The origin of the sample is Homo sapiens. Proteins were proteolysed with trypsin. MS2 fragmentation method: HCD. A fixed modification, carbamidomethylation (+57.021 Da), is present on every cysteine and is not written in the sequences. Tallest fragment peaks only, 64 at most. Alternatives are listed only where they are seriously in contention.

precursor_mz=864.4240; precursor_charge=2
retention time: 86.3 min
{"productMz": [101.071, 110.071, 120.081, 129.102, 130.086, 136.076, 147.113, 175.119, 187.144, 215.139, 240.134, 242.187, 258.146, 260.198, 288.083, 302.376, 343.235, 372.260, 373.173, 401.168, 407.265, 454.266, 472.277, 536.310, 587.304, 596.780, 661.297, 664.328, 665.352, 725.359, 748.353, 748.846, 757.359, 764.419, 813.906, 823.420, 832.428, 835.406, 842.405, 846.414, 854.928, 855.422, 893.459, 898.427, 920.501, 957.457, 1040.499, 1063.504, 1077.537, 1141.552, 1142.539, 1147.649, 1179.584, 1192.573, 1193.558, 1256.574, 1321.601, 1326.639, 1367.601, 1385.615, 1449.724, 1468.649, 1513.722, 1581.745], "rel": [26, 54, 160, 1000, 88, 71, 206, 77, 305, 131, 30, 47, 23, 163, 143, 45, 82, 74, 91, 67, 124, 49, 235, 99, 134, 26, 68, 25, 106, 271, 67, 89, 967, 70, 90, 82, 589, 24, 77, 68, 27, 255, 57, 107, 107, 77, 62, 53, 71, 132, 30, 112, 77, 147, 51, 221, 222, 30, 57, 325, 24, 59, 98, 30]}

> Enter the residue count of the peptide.
The peptide has 14 residues.

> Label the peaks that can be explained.
120.081 = immonium F, 129.102 = y1-H2O, 130.086 = y1-NH3, 147.113 = y1, 187.144 = a2, 215.139 = b2, 240.134 = int. KE-H2O, 242.187 = y2-H2O, 258.146 = int. KE, 260.198 = y2, 343.235 = b3, 373.173 = int. KED, 407.265 = y3, 454.266 = b4-H2O, 472.277 = b4, 536.310 = y4, 587.304 = b5, 596.780 = b10^2, 661.297 = b11^2, 665.352 = y5, 725.359 = y12-CH4SO^2, 748.353 = y12-H2O^2, 748.846 = y12-NH3^2, 757.359 = y12^2, 764.419 = y6, 813.906 = y13^2, 832.428 = parent-CH4SO^2, 855.422 = parent-H2O^2, 893.459 = y7, 1040.499 = y8, 1063.504 = b9, 1141.552 = y9, 1192.573 = y10-CH4SO, 1256.574 = y10, 1321.601 = b11, 1367.601 = y11-H2O, 1385.615 = y11, 1468.649 = b12, 1513.722 = y12, 1581.745 = b13

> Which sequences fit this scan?
TLKEDTM(+15.99)EVEEFLK, almost certain